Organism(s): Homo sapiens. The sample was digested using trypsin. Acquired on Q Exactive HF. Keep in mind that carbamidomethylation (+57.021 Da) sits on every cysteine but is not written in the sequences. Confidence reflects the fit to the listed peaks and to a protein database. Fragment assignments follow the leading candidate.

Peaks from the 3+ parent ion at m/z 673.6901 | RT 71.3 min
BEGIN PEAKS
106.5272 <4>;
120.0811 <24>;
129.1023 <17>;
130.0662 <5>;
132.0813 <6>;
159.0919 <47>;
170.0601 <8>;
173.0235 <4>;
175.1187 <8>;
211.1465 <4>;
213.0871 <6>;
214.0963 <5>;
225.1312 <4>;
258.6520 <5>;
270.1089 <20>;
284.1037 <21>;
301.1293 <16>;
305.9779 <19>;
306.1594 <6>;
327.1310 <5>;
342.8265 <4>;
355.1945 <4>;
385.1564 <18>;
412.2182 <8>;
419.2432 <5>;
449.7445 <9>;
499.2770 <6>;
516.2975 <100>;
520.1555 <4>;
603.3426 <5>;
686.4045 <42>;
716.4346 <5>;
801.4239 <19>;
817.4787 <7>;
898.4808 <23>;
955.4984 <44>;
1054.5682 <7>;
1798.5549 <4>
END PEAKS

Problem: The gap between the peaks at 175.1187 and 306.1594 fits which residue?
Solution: Taking the difference yields 131.0407, in agreement with methionine (M), residue mass 131.0405.

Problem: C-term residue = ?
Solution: Arginine, symbol R.

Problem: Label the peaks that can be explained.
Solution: y1+ +R = 175.1187, y2+ +M = 306.1594, y3+ +I = 419.2432, y4+ +P = 516.2975, y4++ = 258.6520, y6+ +GI = 686.4045, y7+ +D = 801.4239, y8+ +P = 898.4808, y8++ = 449.7445, y9+ +G = 955.4984, y10+ +V = 1054.5682, b2+ +WN = 301.1293, b2-NH3+ = 284.1037, internal PD = 213.0871, internal GPD = 270.1089, internal GPDG = 327.1310, imm(F) = 120.0811, imm(W) = 159.0919

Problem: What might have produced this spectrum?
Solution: WNFEKFLVGPDGIPIMR
Confidence in the match: confident

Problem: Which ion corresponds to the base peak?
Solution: Peak m/z 516.2975 -> y4+: the last 4 residues (PIMR), charge 1+.

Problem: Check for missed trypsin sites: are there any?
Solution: 1, located after K5.

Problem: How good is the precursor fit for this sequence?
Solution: Calculation gives m/z 673.6889, hence an error of +1.8 ppm.